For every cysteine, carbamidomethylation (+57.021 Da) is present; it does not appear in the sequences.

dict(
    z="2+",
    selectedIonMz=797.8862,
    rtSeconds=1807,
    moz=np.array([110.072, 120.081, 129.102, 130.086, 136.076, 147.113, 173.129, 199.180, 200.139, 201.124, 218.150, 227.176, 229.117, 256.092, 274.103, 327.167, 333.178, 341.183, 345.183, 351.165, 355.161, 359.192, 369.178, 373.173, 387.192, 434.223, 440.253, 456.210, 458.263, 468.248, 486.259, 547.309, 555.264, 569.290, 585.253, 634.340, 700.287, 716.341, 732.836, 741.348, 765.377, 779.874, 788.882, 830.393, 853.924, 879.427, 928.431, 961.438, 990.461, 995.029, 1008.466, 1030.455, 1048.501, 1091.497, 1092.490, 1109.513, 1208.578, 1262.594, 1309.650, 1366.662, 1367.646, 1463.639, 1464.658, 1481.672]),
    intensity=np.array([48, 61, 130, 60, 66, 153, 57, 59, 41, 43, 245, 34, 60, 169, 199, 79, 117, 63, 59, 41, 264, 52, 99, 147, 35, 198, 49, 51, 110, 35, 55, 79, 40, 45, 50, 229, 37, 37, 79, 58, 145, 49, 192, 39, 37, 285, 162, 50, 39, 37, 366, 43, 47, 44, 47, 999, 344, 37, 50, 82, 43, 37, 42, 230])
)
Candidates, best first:
- IN(deam)GTVTENMSLTDAK - confident, 99%
PTMs: deamidation on N2; Molecular formula: C65H111N17O27S; Error: +1.4 ppm; Explained intensity: 80%; Backbone bonds with an ion: 14 of 14; Protein match: Tight junction protein 1 (TJP1, Q07157); Protein's organism: Homo sapiens; Neutral mass: 1593.758 Da; Order not fixed by the main ion series: none
Assigned peaks:
y1	147.113
y2	218.150
y3	333.178
y4	434.223
y5	547.309
y6	634.340
y7	765.377
y8	879.427
y9	1008.466
y10	1109.513
y10++	555.264
y11	1208.578
y12	1309.650
y13	1366.662
y14	1481.672
y14++	741.348
b2	229.117
b4	387.192
b5	486.259
b7	716.341
b8	830.393
b9	961.438
b12	1262.594
y1-H2O	129.102
y1-NH3	130.086
y2-H2O	200.139
y9-H2O	990.461
y10-H2O	1091.497
y10-NH3	1092.490
y14-H2O	1463.639
y14-NH3	1464.658
y14-NH3++	732.836
b4-H2O	369.178
b5-H2O	468.248
b6-H2O	569.290
b10-H2O	1030.455
a2	201.124
a4	359.192
a5	458.263
precursor-H2O++	788.882
internal N(deam)GT-H2O	256.092
internal N(deam)GT	274.103
internal N(deam)GTV	373.173

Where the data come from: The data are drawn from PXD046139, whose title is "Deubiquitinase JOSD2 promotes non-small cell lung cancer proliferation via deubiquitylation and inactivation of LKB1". The sample material stems from Homo sapiens. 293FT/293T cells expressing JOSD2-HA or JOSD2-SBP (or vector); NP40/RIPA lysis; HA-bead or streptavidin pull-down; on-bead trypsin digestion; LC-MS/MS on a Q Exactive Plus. Recorded for this sample: material: cell lysate affinity pull-down. The digest was prepared with trypsin. Spectra from Q Exactive Plus, fragmentation method HCD.